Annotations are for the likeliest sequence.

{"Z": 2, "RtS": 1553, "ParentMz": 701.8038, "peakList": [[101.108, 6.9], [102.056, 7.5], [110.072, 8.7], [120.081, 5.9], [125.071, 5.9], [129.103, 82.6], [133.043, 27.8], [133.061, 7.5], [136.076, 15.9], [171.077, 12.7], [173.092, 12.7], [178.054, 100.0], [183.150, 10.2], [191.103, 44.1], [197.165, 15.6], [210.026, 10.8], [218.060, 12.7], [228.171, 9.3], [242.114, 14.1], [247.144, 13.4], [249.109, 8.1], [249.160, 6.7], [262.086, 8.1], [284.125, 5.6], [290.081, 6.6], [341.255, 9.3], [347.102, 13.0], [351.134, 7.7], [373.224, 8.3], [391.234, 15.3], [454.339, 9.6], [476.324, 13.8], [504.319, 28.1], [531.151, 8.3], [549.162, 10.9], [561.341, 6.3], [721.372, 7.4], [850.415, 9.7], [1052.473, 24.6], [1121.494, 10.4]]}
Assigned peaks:
101.108  a1+
102.056  E immonium
133.043  C(cam) immonium
136.076  Y immonium
173.092  y2-H2O+
191.103  y2+
228.171  b2+
347.102  internal GC(cam)E
351.134  y3+
373.224  b3-H2O+
391.234  b3+
476.324  a4+
504.319  b4+
561.341  b5+
721.372  b6+
850.415  b7+
1052.473  b9+
Top candidate: KVYIGC(cam)ESDC(cam)TA
Confidence: very strong
Modified residues: carbamidomethylation on C6 and carbamidomethylation on C10
Intensity explained: 40%
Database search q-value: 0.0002
Observed mass: 1401.593 Da

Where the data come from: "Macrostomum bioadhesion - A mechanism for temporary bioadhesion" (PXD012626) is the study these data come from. Sample origin: Macrostomum lignano. Experimental condition: strain: DV1; material: tail tissue; extract: deglycosylated. Proteins were cut into peptides with Lys-N. Spectra were acquired by HCD fragmentation; the instrument was Q Exactive.